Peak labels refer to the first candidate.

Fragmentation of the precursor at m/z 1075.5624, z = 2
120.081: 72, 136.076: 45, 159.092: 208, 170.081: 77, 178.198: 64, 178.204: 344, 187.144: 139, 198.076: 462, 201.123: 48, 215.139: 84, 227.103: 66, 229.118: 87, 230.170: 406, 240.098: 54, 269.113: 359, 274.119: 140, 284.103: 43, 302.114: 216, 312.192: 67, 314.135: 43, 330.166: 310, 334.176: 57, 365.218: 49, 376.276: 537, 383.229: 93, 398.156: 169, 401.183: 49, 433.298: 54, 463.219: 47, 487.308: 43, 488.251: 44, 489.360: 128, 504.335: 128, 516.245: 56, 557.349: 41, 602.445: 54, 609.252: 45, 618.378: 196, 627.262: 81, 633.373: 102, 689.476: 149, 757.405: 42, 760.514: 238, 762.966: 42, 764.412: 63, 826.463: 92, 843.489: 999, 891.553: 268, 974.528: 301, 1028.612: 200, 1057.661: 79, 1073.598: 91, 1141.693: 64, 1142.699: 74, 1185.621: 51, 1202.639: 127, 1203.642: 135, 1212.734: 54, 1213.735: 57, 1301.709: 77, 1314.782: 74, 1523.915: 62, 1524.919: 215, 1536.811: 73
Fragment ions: y1 376.276; y2 504.335; y3 618.378; y5 843.489; y6 974.528; y7 1073.598; y8 1202.639; y9 1301.709; b2 215.139; b3 330.166; b4 516.245; y2-NH3 487.308; y5-NH3 826.463; y8-NH3 1185.621; a2 187.144; a4 488.251; int VSF 334.176; int DWV 401.183; int SFVE 463.219; imm. F 120.081; imm. W 159.092; intact tag 230.170; y8 iso1 1203.642
Call: TIDWVSFVEVMPQNQK[+229.1629] - 0.99
Mods: a TMT 6/10/11-plex tag on K16
Theoretical neutral mass: 2149.1081 Da
Error: +1.0 ppm
Intensity explained: 48%
Bond coverage: 11 of 15

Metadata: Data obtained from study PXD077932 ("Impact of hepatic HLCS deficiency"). Species: Mus musculus. The sample: run type: fraction series; material: liver; genotype: Hlcs floxed; time: 24 h fasted; tmt mix: eGFP-injected control and iCre-injected Hlcs liver knockout; fraction: 6. Digested with trypsin. Spectra were recorded on Orbitrap Fusion Lumos using HCD fragmentation.